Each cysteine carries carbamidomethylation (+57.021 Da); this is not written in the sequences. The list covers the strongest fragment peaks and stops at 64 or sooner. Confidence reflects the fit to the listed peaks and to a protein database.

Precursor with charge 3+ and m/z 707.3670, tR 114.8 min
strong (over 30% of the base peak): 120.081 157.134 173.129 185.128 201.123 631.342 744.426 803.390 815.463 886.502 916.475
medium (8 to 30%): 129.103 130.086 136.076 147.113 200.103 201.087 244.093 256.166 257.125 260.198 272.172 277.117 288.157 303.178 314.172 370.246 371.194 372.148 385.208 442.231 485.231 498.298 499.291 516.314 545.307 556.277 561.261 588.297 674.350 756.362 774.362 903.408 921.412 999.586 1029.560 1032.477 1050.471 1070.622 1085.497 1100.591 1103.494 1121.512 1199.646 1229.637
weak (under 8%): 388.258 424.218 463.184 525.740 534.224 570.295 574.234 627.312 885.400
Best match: SLSTAQADFEALAALDQQIK [confident]
Error: -0.3 ppm; Matched intensity: 72%; Bonds covered: 14 of 19; Precursor neutral mass: 2119.079 Da; Order taken from the database: S1-L2, T4-Q6, A7-D8, F9-E10
Peak identities: 120.081 -> imm. F | 129.103 -> y1-H2O | 130.086 -> y1-NH3 | 147.113 -> y1 | 157.134 -> internal-AL-CO | 173.129 -> a2 | 185.128 -> internal-AL | 200.103 -> internal-AQ | 201.087 -> internal-EA | 201.123 -> b2 | 244.093 -> internal-DQ | 256.166 -> internal-ALA | 257.125 -> internal-QQ | 260.198 -> y2 | 277.117 -> internal-FE | 288.157 -> b3 | 314.172 -> internal-EAL | 370.246 -> y3-H2O | 371.194 -> b4-H2O | 385.208 -> internal-EALA | 388.258 -> y3 | 442.231 -> b5-H2O | 463.184 -> internal-ADFE | 499.291 -> y4-NH3 | 516.314 -> y4 | 588.297 -> b6 | 631.342 -> y5 | 744.426 -> y6 | 774.362 -> b8 | 815.463 -> y7 | 886.502 -> y8 | 999.586 -> y9 | 1050.471 -> b10 | 1070.622 -> y10 | 1103.494 -> b11-H2O | 1121.512 -> b11

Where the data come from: Peptides were generated by digestion with trypsin. MS instrument: Q Exactive HF.